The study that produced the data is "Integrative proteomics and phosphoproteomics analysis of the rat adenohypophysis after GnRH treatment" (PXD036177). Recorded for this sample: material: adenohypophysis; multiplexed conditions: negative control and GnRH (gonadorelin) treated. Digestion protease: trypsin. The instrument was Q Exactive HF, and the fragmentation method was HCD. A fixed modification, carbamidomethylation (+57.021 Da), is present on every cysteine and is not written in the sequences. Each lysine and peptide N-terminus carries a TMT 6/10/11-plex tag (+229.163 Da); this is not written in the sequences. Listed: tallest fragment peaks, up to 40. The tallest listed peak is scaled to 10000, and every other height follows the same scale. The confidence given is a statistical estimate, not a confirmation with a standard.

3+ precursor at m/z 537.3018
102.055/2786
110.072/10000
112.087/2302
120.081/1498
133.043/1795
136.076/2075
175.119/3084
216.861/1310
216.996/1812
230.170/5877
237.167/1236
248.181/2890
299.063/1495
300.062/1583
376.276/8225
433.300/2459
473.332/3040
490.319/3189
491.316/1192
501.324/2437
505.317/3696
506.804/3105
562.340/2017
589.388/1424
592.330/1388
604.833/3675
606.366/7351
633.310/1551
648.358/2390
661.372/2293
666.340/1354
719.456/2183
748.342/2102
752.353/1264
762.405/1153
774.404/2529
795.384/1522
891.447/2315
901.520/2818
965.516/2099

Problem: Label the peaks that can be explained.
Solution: y1 376.276 | y2 505.317 | y3 606.366 | y4 719.456 | b3 501.324 | b4 648.358 | b5 762.405 | b6 891.447 | a3 473.332 | imm E 102.055 | tag ion 230.170

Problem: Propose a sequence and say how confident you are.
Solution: {"LTGM(+15.99)NEITEK": 0.99}

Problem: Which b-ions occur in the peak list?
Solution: b3, b4, b5 and b6.

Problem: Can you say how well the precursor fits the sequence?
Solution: Calculation gives m/z 537.3006, hence an error of +2.3 ppm.

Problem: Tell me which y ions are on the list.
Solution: y1, y2, y3 and y4.

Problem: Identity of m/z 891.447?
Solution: m/z 891.447 = b6; the first 6 residues (LTGMNE), charge 1+.